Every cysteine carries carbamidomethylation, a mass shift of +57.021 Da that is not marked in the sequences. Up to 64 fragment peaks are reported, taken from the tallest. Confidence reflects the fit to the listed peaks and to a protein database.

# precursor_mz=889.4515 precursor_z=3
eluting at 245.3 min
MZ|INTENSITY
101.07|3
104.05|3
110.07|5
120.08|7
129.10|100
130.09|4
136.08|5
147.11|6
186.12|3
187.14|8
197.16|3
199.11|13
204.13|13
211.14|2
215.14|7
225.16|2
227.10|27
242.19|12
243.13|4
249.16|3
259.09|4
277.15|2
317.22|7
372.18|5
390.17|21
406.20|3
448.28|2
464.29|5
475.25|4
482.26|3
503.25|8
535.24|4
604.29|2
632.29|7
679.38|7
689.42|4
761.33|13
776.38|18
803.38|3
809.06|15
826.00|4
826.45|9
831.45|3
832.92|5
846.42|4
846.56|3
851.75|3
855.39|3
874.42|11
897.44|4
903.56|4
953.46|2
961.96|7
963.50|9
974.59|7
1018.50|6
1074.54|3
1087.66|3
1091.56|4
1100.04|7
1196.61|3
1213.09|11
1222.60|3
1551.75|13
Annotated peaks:
  147.11 y1+
  204.13 y2+
  317.22 y3+
  464.29 y4+
  679.38 y6+
  826.45 y7+
  963.50 y8+
  482.26 y8++
  1091.56 y9+
  1222.60 y10+
  1551.75 y13+
  776.38 y13++
  832.92 y14++
  897.44 y15++
  961.96 y16++
  1018.50 y17++
  1100.04 y18++
  1213.09 y20++
  809.06 y20+++
  851.75 y21+++
  242.19 b2+
  129.10 y1-H2O+
  130.09 y1-NH3+
  186.12 y2-H2O+
  1074.54 y9-NH3+
  225.16 b2-NH3+
  372.18 LEE internal
  390.17 PEY internal
  406.20 EYL internal
  503.25 PEYL internal
  535.24 EYLE internal
  632.29 PEYLE internal
  761.33 PEYLEE internal
  101.07 immonium Q
  104.05 immonium M
  110.07 immonium H
  120.08 immonium F
  136.08 immonium Y
Best candidate: LKPEYLEELPTMMQHFSQFLGK
Estimated probability: 99%
Modified residues: none; Chemical formula: C123H188N28O34S2; Error: +1.6 ppm; Bond coverage: 17 of 21; Source protein: Glutathione S-transferase Mu 4 (GSTM4, Q03013); Protein positions: 123-144; Protein's organism: Homo sapiens; Precursor neutral mass: 2665.333 Da; Residues whose order the peaks leave open: P3-E4, P10-M12, S17-Q18

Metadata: This sample is of Homo sapiens origin. Experimental condition: material: cell line; strain: KURAMOCHI. Protein digestion was performed with trypsin. Fragmentation = HCD.